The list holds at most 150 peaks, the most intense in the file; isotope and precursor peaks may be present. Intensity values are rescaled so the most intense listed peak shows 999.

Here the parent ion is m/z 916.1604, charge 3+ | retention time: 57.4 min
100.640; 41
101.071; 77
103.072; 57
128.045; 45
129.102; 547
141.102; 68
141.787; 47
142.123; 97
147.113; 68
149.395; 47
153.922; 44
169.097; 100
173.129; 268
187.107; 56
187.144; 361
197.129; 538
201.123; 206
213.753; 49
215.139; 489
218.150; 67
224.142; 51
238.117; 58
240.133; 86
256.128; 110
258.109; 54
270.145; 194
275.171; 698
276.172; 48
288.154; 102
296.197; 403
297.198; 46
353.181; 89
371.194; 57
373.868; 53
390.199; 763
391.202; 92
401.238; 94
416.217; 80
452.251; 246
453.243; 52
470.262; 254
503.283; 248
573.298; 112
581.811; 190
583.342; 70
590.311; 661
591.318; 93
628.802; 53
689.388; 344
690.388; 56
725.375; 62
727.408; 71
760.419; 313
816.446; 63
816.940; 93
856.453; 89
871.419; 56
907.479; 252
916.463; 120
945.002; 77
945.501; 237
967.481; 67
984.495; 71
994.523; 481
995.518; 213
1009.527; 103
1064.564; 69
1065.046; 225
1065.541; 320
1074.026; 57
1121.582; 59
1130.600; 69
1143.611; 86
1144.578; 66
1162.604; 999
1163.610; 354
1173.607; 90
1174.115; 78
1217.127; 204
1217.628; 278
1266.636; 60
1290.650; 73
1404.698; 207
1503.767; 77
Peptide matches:
- LTVSSLQESGLKVNQPASFAVSLN(+0.98)GAK | 99%
PTMs: deamidation on N24
Calculated mass: 2745.4549 Da
Mass error: +1.6 ppm
Matched intensity: 85%
Cleavages seen: 22 of 26
From protein: Filamin-A (FLNA, P21333)
Taxon: Homo sapiens
Order not fixed by the main ion series: L1-T2, S5-Q7, G10-L11
Explained peaks: 147.113 y1, 218.150 y2, 275.171 y3, 390.199 y4, 503.283 y5, 590.311 y6, 689.388 y7, 760.419 y8, 907.479 y9, 994.523 y10, 1065.541 y11, 1162.604 y12, 581.811 y12++, 1290.650 y13, 1404.698 y14, 1503.767 y15, 816.446 y16++, 945.002 y19++, 1009.527 y20++, 1173.607 y23++, 1217.127 y24++, 215.139 b2, 401.238 b4, 945.501 b9, 129.102 y1-H2O, 201.123 y2-NH3, 573.298 y6-NH3, 1144.578 y12-H2O, 1064.564 y21-H2O++, 1065.046 y21-NH3++, 1121.582 y22-NH3++, 197.129 b2-H2O, 296.197 b3-H2O, 470.262 b5-H2O, 583.342 b6-H2O, 984.495 b10-H2O, 187.144 a2, 141.102 int PA-CO, 169.097 int PA, 187.107 int VS, 238.117 int PAS-H2O, 256.128 int PAS, 258.109 int QE, 270.145 int TVS-H2O, 288.154 int TVS, 353.181 int LQE-H2O, 371.194 int LQE, 101.071 immonium Q, 276.172 y3 isotope, 297.198 b3-H2O isotope, 391.202 y4 isotope, 591.318 y6 isotope, 690.388 y7 isotope, 995.518 y10 isotope, 1163.610 y12 isotope, 1174.115 y23++ isotope, 1217.628 y24++ isotope

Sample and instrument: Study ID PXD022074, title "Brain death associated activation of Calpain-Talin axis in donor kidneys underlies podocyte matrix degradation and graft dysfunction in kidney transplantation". organism=Homo sapiens. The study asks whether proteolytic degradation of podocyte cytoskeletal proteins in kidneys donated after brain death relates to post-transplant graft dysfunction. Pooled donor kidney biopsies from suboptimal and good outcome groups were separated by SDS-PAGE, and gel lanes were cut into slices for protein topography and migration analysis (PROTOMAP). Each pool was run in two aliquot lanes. The sample: run type: fraction series; material: kidney cortex biopsy, pooled; fraction: gel slice 04. Proteolysis was carried out with trypsin. The instrument in this experiment was Q Exactive HF.